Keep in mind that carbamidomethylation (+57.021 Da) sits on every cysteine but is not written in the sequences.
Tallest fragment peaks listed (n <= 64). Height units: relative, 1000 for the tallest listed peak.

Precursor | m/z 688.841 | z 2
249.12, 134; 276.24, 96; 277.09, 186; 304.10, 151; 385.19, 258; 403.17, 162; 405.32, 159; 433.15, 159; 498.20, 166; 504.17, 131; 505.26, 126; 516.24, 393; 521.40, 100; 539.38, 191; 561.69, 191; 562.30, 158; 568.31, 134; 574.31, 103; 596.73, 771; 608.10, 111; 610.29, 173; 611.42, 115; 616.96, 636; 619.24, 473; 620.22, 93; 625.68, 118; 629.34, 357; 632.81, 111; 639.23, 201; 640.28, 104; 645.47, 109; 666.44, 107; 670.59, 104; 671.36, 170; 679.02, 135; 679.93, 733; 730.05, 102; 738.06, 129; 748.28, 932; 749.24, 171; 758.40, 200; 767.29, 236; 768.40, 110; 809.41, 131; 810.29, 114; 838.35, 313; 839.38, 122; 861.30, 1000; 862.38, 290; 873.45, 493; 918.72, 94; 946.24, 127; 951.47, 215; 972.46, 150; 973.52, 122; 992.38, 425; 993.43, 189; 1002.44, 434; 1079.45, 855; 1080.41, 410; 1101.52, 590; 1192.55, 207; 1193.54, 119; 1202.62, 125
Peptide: IAISMIEDAEER
Estimated confidence: confident, 99%
Elemental formula: C57H97N15O22S; Theoretical neutral mass: 1375.6653 Da; Bonds covered: 10 of 11; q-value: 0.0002; Protein match: Tryptophan synthase beta chain-like PALP domain-containing protein (KP509_11G000400, A0A8T2TNG1); Residues: 80-91; Protein's organism: Ceratopteris richardii
Explained peaks: 304.10 is y2 | 385.19 is b4 | 433.15 is y3 | 498.20 is b5-H2O | 504.17 is y4 | 516.24 is b5 | 596.73 is y10++ | 619.24 is y5 | 620.22 is y5 iso1 | 629.34 is b6 | 679.93 is p-H2O++ | 748.28 is y6 | 749.24 is y6 iso1 | 758.40 is b7 | 861.30 is y7 | 862.38 is y7 iso1 | 873.45 is b8 | 992.38 is y8 | 993.43 is y8 iso1 | 1079.45 is y9 | 1080.41 is y9 iso1 | 1192.55 is y10 | 1193.54 is y10 iso1 | 1202.62 is b11

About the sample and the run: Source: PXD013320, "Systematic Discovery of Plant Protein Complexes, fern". Source species: Ceratopteris richardii. Experimental condition: run type: fraction series; material: frond extract; extract: native extract, size exclusion chromatography. Proteins were cut into peptides with trypsin. The instrument used was Orbitrap Fusion. Expect fragment mass errors of up to 0.5 m/z.